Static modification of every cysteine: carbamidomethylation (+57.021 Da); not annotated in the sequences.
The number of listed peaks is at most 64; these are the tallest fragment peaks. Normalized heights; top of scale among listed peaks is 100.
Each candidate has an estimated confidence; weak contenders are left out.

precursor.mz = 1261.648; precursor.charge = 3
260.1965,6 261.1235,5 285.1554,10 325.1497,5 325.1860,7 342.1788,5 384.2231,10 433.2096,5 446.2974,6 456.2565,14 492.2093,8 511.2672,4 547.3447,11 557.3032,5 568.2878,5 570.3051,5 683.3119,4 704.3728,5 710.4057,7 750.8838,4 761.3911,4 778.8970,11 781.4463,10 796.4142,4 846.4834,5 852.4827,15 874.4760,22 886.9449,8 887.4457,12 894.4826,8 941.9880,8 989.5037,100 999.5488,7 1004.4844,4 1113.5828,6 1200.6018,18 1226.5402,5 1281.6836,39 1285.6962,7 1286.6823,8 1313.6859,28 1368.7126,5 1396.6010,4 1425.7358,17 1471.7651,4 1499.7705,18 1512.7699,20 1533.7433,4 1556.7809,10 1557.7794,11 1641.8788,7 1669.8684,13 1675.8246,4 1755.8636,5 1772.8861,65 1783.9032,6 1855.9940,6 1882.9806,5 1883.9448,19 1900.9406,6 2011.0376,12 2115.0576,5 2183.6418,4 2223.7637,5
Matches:
1. RALDTFGLDPNLWGINVQPYSGSPANFAAYTSVLK (prob. 99%)
Mods: none | Formula: C174H260N44O51 | Calculated monoisotopic mass: 3781.9104 Da | Precursor neutral mass: 3781.922 Da
Marked peaks:
| m/z | ion |
|---|---|
| 260.1965 | y(2) |
| 261.1235 | int(PY) |
| 285.1554 | int(GIN) |
| 325.1860 | int(PNL) |
| 342.1788 | int(NVQ) |
| 384.2231 | int(GINV) |
| 433.2096 | int(FGLD) |
| 446.2974 | y(4) |
| 456.2565 | b(4) |
| 492.2093 | int(PYSGS) |
| 511.2672 | int(PNLW) |
| 547.3447 | y(5) |
| 557.3032 | b(5) |
| 568.2878 | int(PNLWG) |
| 704.3728 | b(6) |
| 710.4057 | y(6) |
| 761.3911 | b(7) |
| 778.8970 | b(14)^2 |
| 781.4463 | y(7) |
| 846.4834 | a(8) |
| 852.4827 | y(8) |
| 874.4760 | b(8) |
| 886.9449 | y(17)^2 |
| 887.4457 | y(17)^2 iso1 |
| 941.9880 | b(17)^2 |
| 989.5037 | b(9) |
| 999.5488 | y(9) |
| 1113.5828 | y(10) |
| 1200.6018 | b(11) |
| 1281.6836 | y(12) |
| 1285.6962 | a(12) |
| 1313.6859 | b(12) |
| 1368.7126 | y(13) |
| 1425.7358 | y(14) |
| 1471.7651 | a(13) |
| 1499.7705 | b(13) |
| 1512.7699 | y(15) |
| 1556.7809 | b(14) |
| 1557.7794 | b(14) iso1 |
| 1641.8788 | a(15) |
| 1669.8684 | b(15) |
| 1675.8246 | y(16) |
| 1755.8636 | y(17)-NH3 |
| 1772.8861 | y(17) |
| 1783.9032 | b(16) |
| 1882.9806 | b(17) |
| 1900.9406 | y(18) |
| 2011.0376 | b(18) |

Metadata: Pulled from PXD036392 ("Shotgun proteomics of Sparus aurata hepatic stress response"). The sample comes from Sparus aurata. Digestion was done with trypsin. MS used: Q Exactive.